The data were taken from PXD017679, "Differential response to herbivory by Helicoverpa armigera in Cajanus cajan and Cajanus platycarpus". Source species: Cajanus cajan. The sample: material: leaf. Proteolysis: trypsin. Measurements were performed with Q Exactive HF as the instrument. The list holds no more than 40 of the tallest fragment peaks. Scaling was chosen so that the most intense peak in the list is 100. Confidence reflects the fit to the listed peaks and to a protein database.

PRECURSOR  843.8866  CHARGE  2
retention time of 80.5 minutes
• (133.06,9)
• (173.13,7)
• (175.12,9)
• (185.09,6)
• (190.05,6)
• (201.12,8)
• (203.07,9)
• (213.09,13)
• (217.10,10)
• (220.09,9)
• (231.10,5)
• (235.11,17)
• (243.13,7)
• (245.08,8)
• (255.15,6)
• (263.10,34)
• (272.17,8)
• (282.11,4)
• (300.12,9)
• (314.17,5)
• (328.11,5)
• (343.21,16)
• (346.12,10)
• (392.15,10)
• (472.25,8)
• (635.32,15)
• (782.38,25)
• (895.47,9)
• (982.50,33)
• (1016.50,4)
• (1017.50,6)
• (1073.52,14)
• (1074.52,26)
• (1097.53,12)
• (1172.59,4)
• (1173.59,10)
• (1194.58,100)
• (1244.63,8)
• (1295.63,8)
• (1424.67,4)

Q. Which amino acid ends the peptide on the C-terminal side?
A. Arginine, symbol R.

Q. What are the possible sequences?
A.
#1 FDETPDSLFYEAPR | almost certain, 99%

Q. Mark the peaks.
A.
173.13: int SL-CO
175.12: y1
185.09: int PD-CO
201.12: int SL
203.07: int DS
213.09: int PD
231.10: int ET
235.11: a2
245.08: int DE
255.15: y2-NH3
263.10: b2
272.17: y2
282.11: int PDS-H2O
300.12: int PDS
328.11: int DET-H2O
343.21: y3
346.12: int DET
392.15: b3
472.25: y4
635.32: y5
782.38: y6
895.47: y7
982.50: y8
1097.53: y9
1194.58: y10
1295.63: y11
1424.67: y12

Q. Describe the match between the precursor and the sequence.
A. m/z (calc) = 843.8859; error = +0.8 ppm.

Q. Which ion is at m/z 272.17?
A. The identity of the m/z 272.17 peak is y2: the last 2 residues (PR), charge 1+.